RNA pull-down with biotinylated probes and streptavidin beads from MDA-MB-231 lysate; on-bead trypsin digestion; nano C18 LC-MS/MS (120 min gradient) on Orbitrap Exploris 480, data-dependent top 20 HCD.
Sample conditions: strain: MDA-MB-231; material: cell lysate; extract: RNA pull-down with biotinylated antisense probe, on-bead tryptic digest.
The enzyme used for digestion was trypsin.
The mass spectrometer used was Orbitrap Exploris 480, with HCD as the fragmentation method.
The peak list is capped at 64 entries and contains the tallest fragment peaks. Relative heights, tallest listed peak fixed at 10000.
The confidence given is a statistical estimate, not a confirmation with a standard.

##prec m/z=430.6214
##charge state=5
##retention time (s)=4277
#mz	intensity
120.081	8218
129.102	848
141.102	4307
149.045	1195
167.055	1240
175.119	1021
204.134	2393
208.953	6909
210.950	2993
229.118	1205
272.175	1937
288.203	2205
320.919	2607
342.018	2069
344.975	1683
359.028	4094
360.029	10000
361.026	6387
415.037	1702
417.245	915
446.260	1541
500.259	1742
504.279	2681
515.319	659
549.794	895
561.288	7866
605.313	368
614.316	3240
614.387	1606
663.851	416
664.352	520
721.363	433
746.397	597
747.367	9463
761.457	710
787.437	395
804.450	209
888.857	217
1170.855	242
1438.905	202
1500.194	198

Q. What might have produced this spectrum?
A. VGHSIRHPDVEVDGFSELR
ID confidence: 99%
Other possibilities: none found

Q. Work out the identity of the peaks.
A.
mz,ion
120.08,immonium F
614.32,b11²⁺
504.28,y4
288.20,y2
500.26,b9²⁺
175.12,y1
417.25,y3
549.79,b10²⁺
129.10,a2
664.35,b12²⁺ 13C
721.36,b13²⁺
663.85,b12²⁺
787.44,b7
605.31,b11-H2O²⁺

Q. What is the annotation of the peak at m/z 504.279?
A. It is y4 at m/z 504.279: the last 4 residues (SELR), charge 1+.

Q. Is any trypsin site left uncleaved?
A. Cleavage was missed after R6, for a total of 1.